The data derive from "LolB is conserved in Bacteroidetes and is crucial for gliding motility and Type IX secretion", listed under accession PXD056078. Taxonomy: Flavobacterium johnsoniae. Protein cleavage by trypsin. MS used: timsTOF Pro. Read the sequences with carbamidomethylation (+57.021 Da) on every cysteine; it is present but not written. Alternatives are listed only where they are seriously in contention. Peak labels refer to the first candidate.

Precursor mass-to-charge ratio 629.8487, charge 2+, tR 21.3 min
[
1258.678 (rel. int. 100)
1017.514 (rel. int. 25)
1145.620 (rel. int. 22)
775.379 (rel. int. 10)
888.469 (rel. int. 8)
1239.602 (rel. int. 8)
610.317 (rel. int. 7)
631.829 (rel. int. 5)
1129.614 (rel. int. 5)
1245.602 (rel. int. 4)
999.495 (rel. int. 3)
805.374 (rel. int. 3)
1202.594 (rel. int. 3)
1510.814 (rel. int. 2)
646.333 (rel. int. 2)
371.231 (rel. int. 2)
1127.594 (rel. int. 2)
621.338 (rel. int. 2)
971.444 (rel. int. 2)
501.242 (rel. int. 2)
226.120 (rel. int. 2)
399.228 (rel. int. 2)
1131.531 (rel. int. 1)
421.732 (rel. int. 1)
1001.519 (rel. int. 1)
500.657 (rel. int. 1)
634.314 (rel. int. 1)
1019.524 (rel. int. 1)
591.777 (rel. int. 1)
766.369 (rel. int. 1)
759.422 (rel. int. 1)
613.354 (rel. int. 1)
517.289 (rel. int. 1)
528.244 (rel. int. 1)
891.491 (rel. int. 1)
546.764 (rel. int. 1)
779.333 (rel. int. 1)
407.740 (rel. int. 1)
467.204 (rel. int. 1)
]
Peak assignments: {"b3": 371.23, "y4": 517.29, "b5": 613.35, "precursor-NH3^2+": 621.34, "y5": 646.33, "y6": 775.38, "y7": 888.47, "y8-H2O": 999.50, "y8": 1017.51, "y9-H2O": 1127.59, "y9": 1145.62}
Peptide call: IKELEEQLEK (99%)
Molecular formula: C55H95N13O20
Precursor error: +1.0 ppm
Bonds covered: 6 of 9
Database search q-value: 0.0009
Source protein: Acetyl-coenzyme A carboxylase carboxyl transferase subunit alpha (accA, A5FNY7)
Taxon: Flavobacterium johnsoniae
Precursor neutral mass: 1257.683 Da
Cleavage: one end was not made by the enzyme